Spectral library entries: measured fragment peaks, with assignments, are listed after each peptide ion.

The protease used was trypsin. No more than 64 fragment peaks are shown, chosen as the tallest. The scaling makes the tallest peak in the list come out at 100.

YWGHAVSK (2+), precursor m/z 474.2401
110.071 / 9 [imm(H)]
119.049 / 3
132.081 / 7
136.076 / 100 [imm(Y)]
143.118 / 2
147.113 / 10 [y_1]
159.092 / 20 [imm(W)]
167.093 / 3 [internal GH-CO]
170.060 / 2
175.118 / 2
187.087 / 6
191.081 / 63
195.088 / 10 [internal GH]
209.104 / 4 [internal HA]
216.135 / 5 [y_2-H2O]
234.145 / 15 [y_2]
245.114 / 6
259.138 / 15
266.125 / 36 [internal GHA]
271.158 / 2 [y_5^2]
277.134 / 2
290.115 / 2
299.669 / 2 [y_6^2]
308.168 / 3
322.155 / 36 [a_2]
333.213 / 6 [y_3]
337.200 / 5
350.150 / 9 [b_2]
365.194 / 21 [internal GHAV]
381.168 / 6 [internal WGH]
404.251 / 16 [y_4]
452.212 / 12
541.310 / 11 [y_5]
551.275 / 12
563.293 / 6
598.332 / 87 [y_6]
615.266 / 7 [b_5]
714.338 / 6 [b_6]
767.386 / 19 [y_7-NH3]
784.411 / 37 [y_7]
784.413 / 14
Reliability: 0.99